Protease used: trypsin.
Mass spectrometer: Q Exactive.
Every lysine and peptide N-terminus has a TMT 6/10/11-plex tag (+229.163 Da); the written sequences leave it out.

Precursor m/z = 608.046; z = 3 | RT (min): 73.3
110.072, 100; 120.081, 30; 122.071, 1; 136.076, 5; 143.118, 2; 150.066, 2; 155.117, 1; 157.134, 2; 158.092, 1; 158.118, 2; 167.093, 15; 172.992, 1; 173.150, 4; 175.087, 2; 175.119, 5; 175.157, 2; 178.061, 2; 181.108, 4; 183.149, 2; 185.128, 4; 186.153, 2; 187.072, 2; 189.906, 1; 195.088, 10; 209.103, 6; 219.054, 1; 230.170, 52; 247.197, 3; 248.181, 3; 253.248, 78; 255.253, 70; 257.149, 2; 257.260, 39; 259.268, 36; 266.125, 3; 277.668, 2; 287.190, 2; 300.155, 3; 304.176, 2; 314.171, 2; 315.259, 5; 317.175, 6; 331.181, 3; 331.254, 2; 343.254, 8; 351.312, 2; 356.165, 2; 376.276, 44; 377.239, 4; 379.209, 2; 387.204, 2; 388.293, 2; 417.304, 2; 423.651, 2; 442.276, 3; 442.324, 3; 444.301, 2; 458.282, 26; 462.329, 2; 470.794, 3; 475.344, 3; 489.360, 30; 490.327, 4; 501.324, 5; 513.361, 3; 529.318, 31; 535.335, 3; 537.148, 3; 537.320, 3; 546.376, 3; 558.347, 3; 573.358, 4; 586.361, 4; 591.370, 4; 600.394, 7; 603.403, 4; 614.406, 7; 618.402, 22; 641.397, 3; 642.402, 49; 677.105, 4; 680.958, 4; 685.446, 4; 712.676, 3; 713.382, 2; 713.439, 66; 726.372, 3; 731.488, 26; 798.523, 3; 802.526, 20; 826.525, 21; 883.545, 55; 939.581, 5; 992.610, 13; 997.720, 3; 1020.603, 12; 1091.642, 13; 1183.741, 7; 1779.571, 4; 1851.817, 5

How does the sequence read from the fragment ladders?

For precursor m/z 608.046 and charge 3+: neutral mass 1821.116 Da.

y ladder from the C-terminus, baseline water + proton = 19.018:
y1 376.276: +357.258 = K(+229.16)
y2 489.360: +113.084 = L/I
y3 618.402: +129.042 = E
y4 731.488: +113.086 = L/I
y5 802.526: +71.038 = A
y6 939.581: +137.055 = H
From the last y ion up to MH+: 882.54 = a gap that this step does not resolve

Start at 1.007 (a proton) and follow the b series from the N-terminus:
b1 343.254: +342.247 = L/I with the terminal +229.16
b2 458.282: +115.028 = D
b3 529.318: +71.036 = A
b4 642.402: +113.084 = L/I
b5 713.439: +71.037 = A
b6 826.525: +113.086 = L/I
b7 883.545: +57.020 = G
b8 1020.603: +137.058 = H
b9 1091.642: +71.039 = A

The matching peptide is LDALALGHALELK; 1821.113 Da is its calculated mass. Caveat: nothing in these steps tells L from I.

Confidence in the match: almost certain
Peak annotations: y1 (376.276) | y2 (489.360) | y3 (618.402) | y4 (731.488) | y5 (802.526) | y6 (939.581) | b1 (343.254) | b2 (458.282) | b3 (529.318) | b4 (642.402) | b5 (713.439) | b6 (826.525) | b7 (883.545) | b8 (1020.603) | b9 (1091.642) | y3-H2O (600.394) | b9-H2O++ (537.320) | a1 (315.259) | a3 (501.324) | a4 (614.406) | a5 (685.446) | a6 (798.523) | a8 (992.610) | AL-CO internal (157.134) | GH-CO internal (167.093) | HA-CO internal (181.108) | AL internal (185.128) | DA internal (187.072) | GH internal (195.088) | HA internal (209.103) | GHA internal (266.125) | DAL internal (300.155) | ALE internal (314.171) | ALGH internal (379.209) | H immonium (110.072) | whole tag (230.170)